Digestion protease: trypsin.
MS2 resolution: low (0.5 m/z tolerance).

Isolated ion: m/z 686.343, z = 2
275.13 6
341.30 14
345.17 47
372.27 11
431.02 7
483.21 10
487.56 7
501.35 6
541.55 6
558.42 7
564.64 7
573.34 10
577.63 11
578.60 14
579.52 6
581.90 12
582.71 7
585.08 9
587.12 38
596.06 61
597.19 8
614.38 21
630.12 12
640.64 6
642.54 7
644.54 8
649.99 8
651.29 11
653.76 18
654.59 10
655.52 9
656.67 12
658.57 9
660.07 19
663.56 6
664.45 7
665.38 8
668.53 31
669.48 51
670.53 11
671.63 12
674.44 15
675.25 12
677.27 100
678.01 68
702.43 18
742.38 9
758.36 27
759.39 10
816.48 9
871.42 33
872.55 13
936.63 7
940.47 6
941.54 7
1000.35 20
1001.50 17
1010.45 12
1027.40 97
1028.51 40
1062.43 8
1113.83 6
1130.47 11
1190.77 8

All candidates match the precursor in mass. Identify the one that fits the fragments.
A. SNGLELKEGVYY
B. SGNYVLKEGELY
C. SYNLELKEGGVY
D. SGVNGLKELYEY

A
How many b and y ions match? 14 for A, 5 for B, 3 for C and 7 for D.

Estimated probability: 99%
Matched peaks: 345.17 is y2, 372.27 is b4, 483.21 is b5-H2O or y4-H2O, 596.06 is b11++, 614.38 is b6, 630.12 is y5, 677.27 is precursor-H2O++, 742.38 is b7, 758.36 is y6, 759.39 is y6 isotope, 871.42 is y7, 872.55 is y7 isotope, 1000.35 is y8, 1010.45 is b10-NH3, 1027.40 is b10, 1028.51 is b10 isotope, 1190.77 is b11